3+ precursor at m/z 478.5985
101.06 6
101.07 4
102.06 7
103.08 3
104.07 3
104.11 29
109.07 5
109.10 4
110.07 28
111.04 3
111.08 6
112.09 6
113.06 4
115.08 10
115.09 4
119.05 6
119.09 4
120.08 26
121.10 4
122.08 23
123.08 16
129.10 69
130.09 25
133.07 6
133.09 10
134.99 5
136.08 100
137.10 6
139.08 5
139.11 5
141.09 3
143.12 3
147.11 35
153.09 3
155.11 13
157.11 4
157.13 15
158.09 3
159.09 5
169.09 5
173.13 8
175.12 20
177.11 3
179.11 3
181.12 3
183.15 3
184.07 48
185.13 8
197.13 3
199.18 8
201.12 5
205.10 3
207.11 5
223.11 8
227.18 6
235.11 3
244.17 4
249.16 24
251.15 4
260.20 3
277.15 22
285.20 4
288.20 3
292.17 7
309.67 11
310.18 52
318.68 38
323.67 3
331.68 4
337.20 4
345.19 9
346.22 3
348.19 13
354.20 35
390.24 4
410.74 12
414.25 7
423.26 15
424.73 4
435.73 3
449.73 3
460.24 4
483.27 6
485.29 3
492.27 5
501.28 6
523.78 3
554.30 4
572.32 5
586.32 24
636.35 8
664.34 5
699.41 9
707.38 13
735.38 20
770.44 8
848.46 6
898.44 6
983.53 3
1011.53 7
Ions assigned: [(147.11, "y1"), (310.18, "y2"), (423.26, "y3"), (586.32, "y4"), (699.41, "y5"), (770.44, "y6"), (285.20, "b2"), (414.25, "b3"), (501.28, "b4"), (664.34, "b5"), (735.38, "b6"), (848.46, "b7"), (424.73, "b7^2"), (1011.53, "b8"), (129.10, "y1-H2O"), (130.09, "y1-NH3"), (292.17, "y2-H2O"), (483.27, "b4-H2O"), (323.67, "b5-H2O^2"), (636.35, "a5"), (707.38, "a6"), (983.53, "a8"), (348.19, "internal YAI"), (390.24, "internal IYI"), (102.06, "immonium E"), (112.09, "immonium R-NH3"), (136.08, "immonium Y")]
Call: RKESYAIYIYK (prob. 99%)
Formula: C68H104N16O18
Theoretical neutral mass: 1432.7715 Da
Precursor mass error: +1.5 ppm
Measured neutral mass: 1432.774 Da

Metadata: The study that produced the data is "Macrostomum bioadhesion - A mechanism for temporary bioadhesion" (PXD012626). Sample species: Macrostomum lignano. Experimental condition: strain: DV1. Digested with trypsin. MS/MS on Q Exactive, fragmentation by HCD.